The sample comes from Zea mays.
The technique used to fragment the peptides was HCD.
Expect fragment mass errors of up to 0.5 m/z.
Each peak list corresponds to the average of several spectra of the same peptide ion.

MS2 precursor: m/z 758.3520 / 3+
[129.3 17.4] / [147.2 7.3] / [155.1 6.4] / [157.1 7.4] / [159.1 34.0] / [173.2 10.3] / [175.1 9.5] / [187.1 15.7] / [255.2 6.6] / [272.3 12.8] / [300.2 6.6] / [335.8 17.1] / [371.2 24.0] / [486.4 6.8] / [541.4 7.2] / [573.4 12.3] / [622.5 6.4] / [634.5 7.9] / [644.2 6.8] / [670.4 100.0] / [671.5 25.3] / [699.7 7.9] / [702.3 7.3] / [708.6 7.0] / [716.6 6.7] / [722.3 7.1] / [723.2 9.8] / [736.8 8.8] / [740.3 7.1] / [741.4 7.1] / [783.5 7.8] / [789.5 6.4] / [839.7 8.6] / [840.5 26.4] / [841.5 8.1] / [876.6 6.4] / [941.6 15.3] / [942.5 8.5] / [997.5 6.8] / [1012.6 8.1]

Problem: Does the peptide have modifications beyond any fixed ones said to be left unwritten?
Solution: No modification to report.

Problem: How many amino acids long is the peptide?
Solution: A total of 21 residues.

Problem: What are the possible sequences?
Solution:
* SVGEDEKEEEEATGLPSDVPR (99%)

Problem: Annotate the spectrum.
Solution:
a2: 159.1
y1: 175.1
b2: 187.1
y2-NH3: 255.2
y2: 272.3
y6 2+: 335.8
y3: 371.2
y4: 486.4
y5: 573.4
b11-H2O 2+: 622.5
y17 3+: 634.5
y6: 670.4
y6 isotope: 671.5
b14-H2O 2+: 736.8
y7: 783.5
y8: 840.5
y8 isotope: 841.5
y9: 941.6
y9 isotope: 942.5
y10: 1012.6

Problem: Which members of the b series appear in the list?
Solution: b2.

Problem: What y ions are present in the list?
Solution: y1, y2, y3, y4, y5, y6, y7, y8, y9, y10 and y17.

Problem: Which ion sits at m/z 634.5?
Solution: The peak at m/z 634.5 is the ion y17 3+, which here means the last 17 residues (DEKEEEEATGLPSDVPR), charge 3+.

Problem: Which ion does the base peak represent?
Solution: m/z 670.4 corresponds to y6, i.e. the last 6 residues (PSDVPR), charge 1+.